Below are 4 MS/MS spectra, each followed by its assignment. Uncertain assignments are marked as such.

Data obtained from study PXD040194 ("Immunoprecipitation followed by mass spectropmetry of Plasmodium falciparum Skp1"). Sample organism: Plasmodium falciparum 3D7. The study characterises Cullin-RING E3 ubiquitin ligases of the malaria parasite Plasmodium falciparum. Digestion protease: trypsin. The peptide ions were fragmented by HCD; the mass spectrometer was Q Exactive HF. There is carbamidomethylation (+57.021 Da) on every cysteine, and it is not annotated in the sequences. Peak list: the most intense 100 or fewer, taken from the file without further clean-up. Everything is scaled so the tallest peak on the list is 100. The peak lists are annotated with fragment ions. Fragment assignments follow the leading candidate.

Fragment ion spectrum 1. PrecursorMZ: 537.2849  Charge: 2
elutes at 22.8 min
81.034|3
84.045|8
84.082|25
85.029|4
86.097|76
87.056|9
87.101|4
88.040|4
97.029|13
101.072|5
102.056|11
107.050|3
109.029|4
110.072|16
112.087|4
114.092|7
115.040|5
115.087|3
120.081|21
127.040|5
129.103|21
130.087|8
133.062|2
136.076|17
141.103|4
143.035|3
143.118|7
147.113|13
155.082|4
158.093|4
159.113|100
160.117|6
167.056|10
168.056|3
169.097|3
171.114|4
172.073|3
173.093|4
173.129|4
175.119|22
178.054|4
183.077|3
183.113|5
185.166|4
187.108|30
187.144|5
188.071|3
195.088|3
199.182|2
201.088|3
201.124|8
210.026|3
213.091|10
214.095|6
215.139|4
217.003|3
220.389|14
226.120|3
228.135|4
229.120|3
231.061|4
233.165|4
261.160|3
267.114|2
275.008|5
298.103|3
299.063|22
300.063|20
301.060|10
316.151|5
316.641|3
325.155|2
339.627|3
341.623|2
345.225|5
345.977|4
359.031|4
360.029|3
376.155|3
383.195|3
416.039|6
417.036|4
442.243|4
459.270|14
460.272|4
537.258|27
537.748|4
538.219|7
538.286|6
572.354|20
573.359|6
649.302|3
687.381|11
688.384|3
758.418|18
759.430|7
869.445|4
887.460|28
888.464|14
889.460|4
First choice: no peptide assigned
Measured neutral mass: 1072.555 Da

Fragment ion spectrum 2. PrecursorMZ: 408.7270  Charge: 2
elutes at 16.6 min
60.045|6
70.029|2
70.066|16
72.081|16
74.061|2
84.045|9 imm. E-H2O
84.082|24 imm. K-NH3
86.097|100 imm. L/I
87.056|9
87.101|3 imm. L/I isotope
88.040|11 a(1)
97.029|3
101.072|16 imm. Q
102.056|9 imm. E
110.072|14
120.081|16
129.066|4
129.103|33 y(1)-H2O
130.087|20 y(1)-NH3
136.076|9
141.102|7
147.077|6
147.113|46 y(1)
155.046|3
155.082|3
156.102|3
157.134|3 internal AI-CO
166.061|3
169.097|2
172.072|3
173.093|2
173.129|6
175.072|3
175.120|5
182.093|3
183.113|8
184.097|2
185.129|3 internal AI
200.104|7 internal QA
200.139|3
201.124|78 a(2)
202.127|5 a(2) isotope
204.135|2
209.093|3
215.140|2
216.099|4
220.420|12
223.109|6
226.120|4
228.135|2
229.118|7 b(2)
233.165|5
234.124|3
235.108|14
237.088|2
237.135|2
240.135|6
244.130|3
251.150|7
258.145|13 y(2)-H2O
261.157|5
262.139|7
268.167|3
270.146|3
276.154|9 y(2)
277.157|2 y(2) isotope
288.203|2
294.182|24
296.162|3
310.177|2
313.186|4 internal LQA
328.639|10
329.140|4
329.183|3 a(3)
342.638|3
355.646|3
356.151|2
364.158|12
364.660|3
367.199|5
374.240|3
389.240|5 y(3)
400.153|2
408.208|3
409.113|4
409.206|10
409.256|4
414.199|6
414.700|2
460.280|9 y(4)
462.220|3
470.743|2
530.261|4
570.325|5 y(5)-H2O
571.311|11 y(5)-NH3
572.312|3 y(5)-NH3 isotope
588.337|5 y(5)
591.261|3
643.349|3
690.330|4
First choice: DLQAIEK 85%
Chemical formula: C35H61N9O13; Intensity explained: 54%; Protein's organism: Plasmodium falciparum; Measured neutral mass: 815.439 Da; Order taken from the database: D1-L2

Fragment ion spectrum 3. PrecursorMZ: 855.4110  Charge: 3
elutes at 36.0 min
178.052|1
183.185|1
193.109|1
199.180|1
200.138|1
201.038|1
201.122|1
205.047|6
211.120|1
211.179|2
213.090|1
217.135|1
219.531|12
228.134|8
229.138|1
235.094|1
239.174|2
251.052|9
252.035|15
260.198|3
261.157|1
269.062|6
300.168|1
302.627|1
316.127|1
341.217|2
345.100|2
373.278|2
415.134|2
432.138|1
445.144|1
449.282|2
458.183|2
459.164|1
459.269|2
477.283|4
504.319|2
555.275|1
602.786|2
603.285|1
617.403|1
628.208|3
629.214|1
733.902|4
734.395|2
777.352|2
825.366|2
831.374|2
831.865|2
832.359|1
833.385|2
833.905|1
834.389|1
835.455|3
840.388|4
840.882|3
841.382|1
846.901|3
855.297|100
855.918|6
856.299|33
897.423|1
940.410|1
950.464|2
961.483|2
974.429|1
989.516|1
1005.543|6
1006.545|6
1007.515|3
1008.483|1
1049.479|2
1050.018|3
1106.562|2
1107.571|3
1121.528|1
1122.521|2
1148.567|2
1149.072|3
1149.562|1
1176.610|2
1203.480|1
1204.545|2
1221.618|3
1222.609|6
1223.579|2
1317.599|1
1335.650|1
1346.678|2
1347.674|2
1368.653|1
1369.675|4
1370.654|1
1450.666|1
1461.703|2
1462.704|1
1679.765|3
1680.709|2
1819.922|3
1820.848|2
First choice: no confident match
Measured neutral mass: 2563.211 Da

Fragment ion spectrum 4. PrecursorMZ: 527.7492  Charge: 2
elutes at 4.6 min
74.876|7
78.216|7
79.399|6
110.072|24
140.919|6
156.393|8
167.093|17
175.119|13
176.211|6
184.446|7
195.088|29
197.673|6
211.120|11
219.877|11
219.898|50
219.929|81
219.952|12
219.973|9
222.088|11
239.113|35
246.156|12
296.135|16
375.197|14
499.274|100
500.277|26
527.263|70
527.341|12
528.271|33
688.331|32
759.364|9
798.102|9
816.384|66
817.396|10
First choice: unknown
Measured neutral mass: 1053.484 Da